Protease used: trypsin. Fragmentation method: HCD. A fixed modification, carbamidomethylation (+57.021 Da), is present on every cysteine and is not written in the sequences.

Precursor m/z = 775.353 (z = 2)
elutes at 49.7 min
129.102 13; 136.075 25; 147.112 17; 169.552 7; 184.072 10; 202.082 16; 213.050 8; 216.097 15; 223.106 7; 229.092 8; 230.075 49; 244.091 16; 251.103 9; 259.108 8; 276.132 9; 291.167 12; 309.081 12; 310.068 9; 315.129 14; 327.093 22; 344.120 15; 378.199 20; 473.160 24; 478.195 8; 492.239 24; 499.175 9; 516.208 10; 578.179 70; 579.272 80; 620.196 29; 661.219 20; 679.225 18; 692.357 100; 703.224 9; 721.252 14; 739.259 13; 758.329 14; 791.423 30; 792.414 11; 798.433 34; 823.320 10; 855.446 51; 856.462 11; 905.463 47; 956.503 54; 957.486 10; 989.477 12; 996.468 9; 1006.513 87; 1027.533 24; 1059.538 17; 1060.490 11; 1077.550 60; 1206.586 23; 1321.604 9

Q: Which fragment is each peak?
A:
- y1, 147.11
- y3, 291.17
- y4, 378.20
- y5, 492.24
- y6, 579.27
- y7, 692.36
- y8, 791.42
- y9, 905.46
- y10, 1006.51
- y11, 1077.55
- y12, 1206.59
- b2, 230.08
- b3, 344.12
- b4, 473.16
- y1-H2O, 129.10
- y10-NH3, 989.48
- y11-H2O, 1059.54
- b2-NH3, 213.05
- b3-NH3, 327.09
- a2, 202.08
- internal TN, 216.10
- internal NE, 244.09
- internal NEA, 315.13

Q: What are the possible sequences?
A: NDNEATNVLSNSGSK
P(correct): 90%

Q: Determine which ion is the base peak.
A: For m/z 692.357, the assignment is y7: the last 7 residues (LSNSGSK), charge 1+.

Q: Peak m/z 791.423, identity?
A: The peak at m/z 791.423 belongs to y8, i.e. the last 8 residues (VLSNSGSK), charge 1+.

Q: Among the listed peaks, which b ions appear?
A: b2, b3 and b4.